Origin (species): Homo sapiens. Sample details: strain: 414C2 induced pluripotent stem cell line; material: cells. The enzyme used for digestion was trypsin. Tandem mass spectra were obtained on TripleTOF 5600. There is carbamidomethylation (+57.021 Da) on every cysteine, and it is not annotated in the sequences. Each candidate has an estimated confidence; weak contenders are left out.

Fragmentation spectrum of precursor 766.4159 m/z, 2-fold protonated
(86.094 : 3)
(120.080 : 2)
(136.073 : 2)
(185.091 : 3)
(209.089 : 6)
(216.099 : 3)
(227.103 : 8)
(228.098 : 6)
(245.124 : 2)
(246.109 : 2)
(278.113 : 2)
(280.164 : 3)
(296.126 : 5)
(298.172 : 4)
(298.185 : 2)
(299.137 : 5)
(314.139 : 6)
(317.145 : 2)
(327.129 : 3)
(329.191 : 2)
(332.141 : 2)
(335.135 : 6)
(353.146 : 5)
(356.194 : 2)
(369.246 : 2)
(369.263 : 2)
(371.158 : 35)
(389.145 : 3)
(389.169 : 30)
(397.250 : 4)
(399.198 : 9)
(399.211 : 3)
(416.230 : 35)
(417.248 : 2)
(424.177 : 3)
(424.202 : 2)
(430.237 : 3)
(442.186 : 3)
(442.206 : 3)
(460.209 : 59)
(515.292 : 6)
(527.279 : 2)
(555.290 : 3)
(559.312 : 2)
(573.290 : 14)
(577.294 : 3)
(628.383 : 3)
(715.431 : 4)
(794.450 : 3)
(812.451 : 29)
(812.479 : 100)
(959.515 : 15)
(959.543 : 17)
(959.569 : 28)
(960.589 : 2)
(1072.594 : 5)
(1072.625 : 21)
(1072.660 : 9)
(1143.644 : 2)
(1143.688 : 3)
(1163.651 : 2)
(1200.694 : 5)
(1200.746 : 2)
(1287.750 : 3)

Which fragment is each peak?
460.209 b5, 371.158 b4-H2O, 416.230 y4, 389.169 b4, 812.451 y8, 1072.625 y10, 959.543 y9, 573.290 b6, 399.198 y4-NH3, 227.103 b2-H2O, 515.292 y5, 314.139 b3-H2O, 228.098 int TSG-H2O, 1200.694 y12, 397.250 int PSLV, 794.450 y8-H2O, 86.094 imm L/I, 628.383 y6, 555.290 b6-H2O, 216.099 int SGA, 442.186 b5-H2O, 1143.644 y11, 245.124 y2-NH3, 246.109 int TSG, 317.145 int TSGA, 332.141 b3, 120.080 imm F

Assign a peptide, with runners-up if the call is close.
(ac)-TTSGALFPSLVPGSR (99%)

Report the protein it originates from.
Proteasomal ubiquitin receptor ADRM1 (ADRM1, Q16186), residues 2 to 16.

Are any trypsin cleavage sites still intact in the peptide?
There are none.

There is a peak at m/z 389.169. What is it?
m/z 389.169: b4, the first 4 residues (TTSG), charge 1+.